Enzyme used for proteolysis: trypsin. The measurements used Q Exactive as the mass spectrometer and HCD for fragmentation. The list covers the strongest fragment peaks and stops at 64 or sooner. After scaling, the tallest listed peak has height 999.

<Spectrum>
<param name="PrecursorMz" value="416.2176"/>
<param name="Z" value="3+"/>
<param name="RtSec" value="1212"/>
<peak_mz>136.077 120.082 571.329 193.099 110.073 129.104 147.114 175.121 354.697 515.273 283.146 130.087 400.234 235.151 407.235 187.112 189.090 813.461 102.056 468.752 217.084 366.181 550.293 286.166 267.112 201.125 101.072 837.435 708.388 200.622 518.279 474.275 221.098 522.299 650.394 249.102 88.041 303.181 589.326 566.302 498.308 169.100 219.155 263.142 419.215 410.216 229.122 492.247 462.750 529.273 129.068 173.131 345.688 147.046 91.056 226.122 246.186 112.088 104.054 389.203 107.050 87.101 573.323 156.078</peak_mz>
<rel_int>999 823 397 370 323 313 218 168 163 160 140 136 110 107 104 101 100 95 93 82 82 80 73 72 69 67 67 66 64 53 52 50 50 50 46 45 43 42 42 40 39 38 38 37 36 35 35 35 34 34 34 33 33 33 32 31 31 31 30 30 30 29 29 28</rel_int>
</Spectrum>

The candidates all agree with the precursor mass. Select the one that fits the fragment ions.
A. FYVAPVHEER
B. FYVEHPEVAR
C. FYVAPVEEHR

The peptide is FYVEHPEVAR (B).

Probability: 99%
Assigned peaks: 175.12 [y1+], 474.28 [y4+], 571.33 [y5+], 286.17 [y5++], 708.39 [y6+], 354.70 [y6++], 837.44 [y7+], 419.22 [y7++], 468.75 [y8++], 550.29 [y9++], 229.12 [y4-NH3++], 345.69 [y6-H2O++], 492.25 [b8-H2O++], 283.15 [a2+], 410.22 [precursor-H2O+++], 249.10 [internal EH-H2O], 263.14 [internal YV], 267.11 [internal EH], 366.18 [internal VEH], 102.06 [immonium E], 110.07 [immonium H], 112.09 [immonium R-NH3], 120.08 [immonium F], 136.08 [immonium Y]